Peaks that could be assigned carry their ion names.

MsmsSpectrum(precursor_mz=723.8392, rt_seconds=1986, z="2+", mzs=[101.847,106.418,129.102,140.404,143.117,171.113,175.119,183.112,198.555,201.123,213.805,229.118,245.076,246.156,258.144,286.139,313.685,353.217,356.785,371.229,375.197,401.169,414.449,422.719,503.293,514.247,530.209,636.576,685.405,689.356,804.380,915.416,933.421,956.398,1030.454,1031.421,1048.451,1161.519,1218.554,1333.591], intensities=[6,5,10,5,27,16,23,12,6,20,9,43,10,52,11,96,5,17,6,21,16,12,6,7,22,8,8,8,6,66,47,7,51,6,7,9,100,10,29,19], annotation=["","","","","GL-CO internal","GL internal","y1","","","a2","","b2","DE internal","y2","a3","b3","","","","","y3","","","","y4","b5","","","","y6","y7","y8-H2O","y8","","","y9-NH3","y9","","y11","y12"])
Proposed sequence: LDGLDEDGEKEAR (confidence 0.99)
Modified residues: none; Calculated monoisotopic mass: 1445.6634 Da; Intensity explained: 80%; Cleavages seen: 11 of 12; Protein match: Alpha-2-macroglobulin receptor-associated protein (LRPAP1, P30533); Residues: 98-110; Stretches of unproven order: G8-E9

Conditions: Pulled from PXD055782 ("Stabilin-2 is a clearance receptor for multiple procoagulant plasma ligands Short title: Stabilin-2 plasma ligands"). Sample organism: Homo sapiens. Recorded for this sample: material: cultured cells incubated with human plasma; treatment: human plasma and biotin (TurboID proximity labeling); extract: streptavidin pull-down of biotinylated proteins. The peptides come from proteins digested with trypsin. Spectra from Q Exactive, fragmentation method HCD.